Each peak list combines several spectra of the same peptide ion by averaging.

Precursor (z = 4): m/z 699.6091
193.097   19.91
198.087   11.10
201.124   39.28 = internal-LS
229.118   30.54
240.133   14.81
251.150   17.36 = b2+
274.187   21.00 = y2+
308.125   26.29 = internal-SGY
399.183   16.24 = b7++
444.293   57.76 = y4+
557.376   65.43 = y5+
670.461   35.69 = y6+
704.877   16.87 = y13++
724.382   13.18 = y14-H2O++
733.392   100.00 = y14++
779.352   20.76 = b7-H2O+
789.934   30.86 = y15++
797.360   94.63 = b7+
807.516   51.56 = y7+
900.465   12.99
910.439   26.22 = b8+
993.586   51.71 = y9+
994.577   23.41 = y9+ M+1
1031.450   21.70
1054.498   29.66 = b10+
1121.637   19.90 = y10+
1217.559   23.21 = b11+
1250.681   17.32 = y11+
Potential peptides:
- LHTC[+57.0215]N[+0.9840]AVLSGYLGSAEQGEHILGIVR [very high, 99%]
Modified residues: carbamidomethylation on C4 and deamidation on N5 | Theoretical neutral mass: 2794.4072 Da

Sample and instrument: The sample material stems from Escherichia coli. For these spectra the fragmentation method was HCD.